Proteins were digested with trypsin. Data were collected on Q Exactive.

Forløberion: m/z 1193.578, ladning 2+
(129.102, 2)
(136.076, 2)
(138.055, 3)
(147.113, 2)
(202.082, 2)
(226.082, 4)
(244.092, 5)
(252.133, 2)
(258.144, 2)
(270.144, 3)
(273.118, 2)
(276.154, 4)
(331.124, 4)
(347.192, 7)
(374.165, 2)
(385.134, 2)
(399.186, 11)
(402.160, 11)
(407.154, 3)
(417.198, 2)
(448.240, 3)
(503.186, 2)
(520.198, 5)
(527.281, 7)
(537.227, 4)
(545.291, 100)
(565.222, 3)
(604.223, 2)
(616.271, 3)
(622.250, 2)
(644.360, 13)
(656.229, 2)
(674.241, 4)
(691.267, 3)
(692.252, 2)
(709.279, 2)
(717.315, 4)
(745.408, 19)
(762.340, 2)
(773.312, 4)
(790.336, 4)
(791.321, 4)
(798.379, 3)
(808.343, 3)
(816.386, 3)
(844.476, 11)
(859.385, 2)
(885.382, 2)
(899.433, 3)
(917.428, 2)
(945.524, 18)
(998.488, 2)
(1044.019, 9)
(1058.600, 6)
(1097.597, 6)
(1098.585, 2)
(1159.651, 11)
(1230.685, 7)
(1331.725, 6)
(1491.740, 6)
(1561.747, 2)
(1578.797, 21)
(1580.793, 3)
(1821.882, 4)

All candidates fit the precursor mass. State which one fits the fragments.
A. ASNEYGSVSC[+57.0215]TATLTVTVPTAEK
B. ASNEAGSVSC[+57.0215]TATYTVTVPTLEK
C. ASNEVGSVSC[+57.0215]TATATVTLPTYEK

Answer A: ASNEYGSVSC[+57.0215]TATLTVTVPTAEK. Matching the b and y ions to the spectrum gives 20 for A, 4 for B and 4 for C.

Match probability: 0.99
Annotation: 129.10 y1-H2O, 136.08 imm Y, 147.11 y1, 202.08 int(SN), 226.08 int(NE-H2O), 244.09 int(NE), 252.13 int(PTA-H2O), 258.14 y2-H2O, 270.14 int(PTA), 273.12 b3, 276.15 y2, 331.12 int(SNE), 347.19 y3, 374.17 a4, 385.13 b4-NH3, 399.19 int(PTAE), 402.16 b4, 407.15 int(NEY), 448.24 y4, 527.28 y5-H2O, 537.23 a5, 545.29 y5, 565.22 b5, 622.25 b6, 644.36 y6, 691.27 b7-H2O, 692.25 b7-NH3, 709.28 b7, 745.41 y7, 790.34 b8-H2O, 791.32 b8-NH3, 808.34 b8, 844.48 y8, 945.52 y9, 1058.60 y10, 1159.65 y11, 1230.69 y12, 1331.73 y13, 1578.80 y15